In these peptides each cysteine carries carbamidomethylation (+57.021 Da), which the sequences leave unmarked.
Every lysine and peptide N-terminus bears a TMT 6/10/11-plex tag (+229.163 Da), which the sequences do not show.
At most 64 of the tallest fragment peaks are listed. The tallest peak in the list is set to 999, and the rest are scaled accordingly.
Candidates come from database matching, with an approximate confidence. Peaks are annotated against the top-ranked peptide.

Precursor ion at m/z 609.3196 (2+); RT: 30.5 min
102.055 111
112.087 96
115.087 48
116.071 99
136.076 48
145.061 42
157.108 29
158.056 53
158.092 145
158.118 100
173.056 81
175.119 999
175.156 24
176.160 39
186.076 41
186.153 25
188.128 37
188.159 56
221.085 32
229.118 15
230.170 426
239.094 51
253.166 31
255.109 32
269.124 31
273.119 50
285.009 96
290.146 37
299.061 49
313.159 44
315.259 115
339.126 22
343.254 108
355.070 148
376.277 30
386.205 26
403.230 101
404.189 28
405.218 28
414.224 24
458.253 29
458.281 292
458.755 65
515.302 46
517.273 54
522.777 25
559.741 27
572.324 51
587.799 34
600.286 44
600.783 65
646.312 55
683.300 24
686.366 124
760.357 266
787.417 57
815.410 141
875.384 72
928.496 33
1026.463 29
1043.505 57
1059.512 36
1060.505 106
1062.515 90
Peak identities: y1 (175.119), y2 (290.146), y3 (403.230), y5 (646.312), y7 (760.357), y8 (875.384), b1 (343.254), b2 (458.281), b3 (515.302), b4 (572.324), b5 (686.366), b6 (815.410), b7 (928.496), y1-H2O (157.108), y1-NH3 (158.092), y2-NH3 (273.119), y3-NH3 (386.205), a1 (315.259), a6 (787.417), internal DG-CO (145.061), internal DG (173.056), internal LD (229.118), imm(E) (102.055), imm(R-NH3) (112.087), intact tag (230.170)
Peptide candidates:
  IDGGNELDR, probability 99%
Modifications: only the fixed ones
Mass error: -0.3 ppm
Explained intensity: 65%
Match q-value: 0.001
Source protein: Lipopolysaccharide-responsive and beige-like anchor protein (Lrba, Q9ESE1)
Location: 1659-1667
Species: Mus musculus
Order not fixed by the main ion series: none

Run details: Source species: Mus musculus. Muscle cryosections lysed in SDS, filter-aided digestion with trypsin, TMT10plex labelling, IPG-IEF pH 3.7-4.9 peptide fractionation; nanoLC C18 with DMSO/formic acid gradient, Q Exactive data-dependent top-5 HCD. The peptides result from digestion with trypsin. MS instrument: Q Exactive | fragmentation: HCD.